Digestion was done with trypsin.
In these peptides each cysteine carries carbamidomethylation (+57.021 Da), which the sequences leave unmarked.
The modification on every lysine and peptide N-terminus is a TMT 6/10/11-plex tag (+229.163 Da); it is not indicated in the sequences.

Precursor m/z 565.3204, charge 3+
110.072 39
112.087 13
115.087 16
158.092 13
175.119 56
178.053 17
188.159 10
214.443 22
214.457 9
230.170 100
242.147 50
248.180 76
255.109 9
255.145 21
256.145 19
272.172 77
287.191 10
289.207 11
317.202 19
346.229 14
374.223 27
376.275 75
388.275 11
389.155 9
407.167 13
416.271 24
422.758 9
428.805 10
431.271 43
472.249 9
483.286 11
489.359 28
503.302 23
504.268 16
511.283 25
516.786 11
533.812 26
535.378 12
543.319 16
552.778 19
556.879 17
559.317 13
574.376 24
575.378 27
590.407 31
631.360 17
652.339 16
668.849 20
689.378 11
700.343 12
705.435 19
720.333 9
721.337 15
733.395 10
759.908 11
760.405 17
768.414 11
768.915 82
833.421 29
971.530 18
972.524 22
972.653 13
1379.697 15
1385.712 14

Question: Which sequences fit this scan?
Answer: SVSQSDRDTLK [99%]

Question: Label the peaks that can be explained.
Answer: intact tag 230.170 | y1 376.275 | y5++ 431.271 | y3 590.407 | b6 833.421 | y2 489.359 | b2 416.271 | b3 503.302 | b8++ 552.778 | y4 705.435 | b1 317.202 | b4 631.360 | precursor-H2O+++ 559.317 | immonium R-NH3 112.087 | a1 289.207 | y10++ 689.378 | a2 388.275 | y3-NH3++ 287.191 | y5-NH3++ 422.758

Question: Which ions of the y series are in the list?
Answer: y1, y2, y3, y4, y5 and y10.

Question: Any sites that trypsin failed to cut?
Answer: Uncut after R7; total 1.

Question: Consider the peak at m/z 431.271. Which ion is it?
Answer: At m/z 431.271 the ion is y5++, which denotes the last 5 residues (RDTLK), charge 2+.